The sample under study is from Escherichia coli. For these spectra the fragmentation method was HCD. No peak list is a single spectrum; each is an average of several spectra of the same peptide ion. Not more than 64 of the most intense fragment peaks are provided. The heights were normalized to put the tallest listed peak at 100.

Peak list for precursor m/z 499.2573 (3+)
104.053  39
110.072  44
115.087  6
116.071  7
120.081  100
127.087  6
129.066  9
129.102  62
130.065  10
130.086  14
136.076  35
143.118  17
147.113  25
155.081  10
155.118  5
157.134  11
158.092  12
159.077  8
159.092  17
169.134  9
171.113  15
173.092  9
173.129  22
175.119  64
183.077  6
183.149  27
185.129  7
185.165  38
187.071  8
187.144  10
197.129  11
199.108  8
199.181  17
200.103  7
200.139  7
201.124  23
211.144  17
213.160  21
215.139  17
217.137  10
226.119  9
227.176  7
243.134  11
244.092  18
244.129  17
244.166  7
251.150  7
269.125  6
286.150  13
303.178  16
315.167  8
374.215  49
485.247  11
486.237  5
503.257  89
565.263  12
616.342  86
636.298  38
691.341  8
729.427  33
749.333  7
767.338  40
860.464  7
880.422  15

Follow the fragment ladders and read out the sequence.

The precursor ion (m/z 499.2573, charge 3+) has a neutral mass of 1494.750 Da.

Take water plus a proton (19.018) as the start and read the y series from the C-terminus:
y1 175.119: +156.101 = R
y2 303.178: +128.059 = Q
y3 374.215: +71.037 = A
y4 503.257: +129.042 = E
y5 616.342: +113.085 = L/I
y6 729.427: +113.085 = L/I
y7 860.464: +131.037 = M
From the final y ion to the full peptide (MH+): 635.29 = residues not identified by this step

b series, read from the N-terminus, beginning at a proton (1.007):
b2 244.129: +243.122 = tentatively D + K, or R + S, order unknown
b 565.263: +321.134 = residues not identified by this step
b 636.298: +71.035 = A
b 767.338: +131.040 = M
b 880.422: +113.084 = L/I

Partial sequence: <243.122><321.134>AMLLEAQR. Any L could be I.

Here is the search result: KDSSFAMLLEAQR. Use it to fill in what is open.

- KD: calculated 243.122, observed 243.122
- SSF: calculated 321.132, observed 321.134
Whole peptide: calculated 1494.750 Da, measured 1494.750.

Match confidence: 0.99
Ion assignments: 104.053 is imm(M) | 120.081 is imm(F) | 158.092 is y1-17 | 175.119 is y1 | 199.181 is internal LL-28 | 200.103 is internal AQ | 215.139 is internal LE-28 | 226.119 is b2-18 | 227.176 is internal LL | 243.134 is internal LE | 244.129 is b2 | 286.150 is y2-17 | 303.178 is y2 | 374.215 is y3 | 485.247 is y4-18 | 503.257 is y4 | 565.263 is b5 | 616.342 is y5 | 636.298 is b6 | 729.427 is y6 | 749.333 is b7-18 | 767.338 is b7 | 860.464 is y7 | 880.422 is b8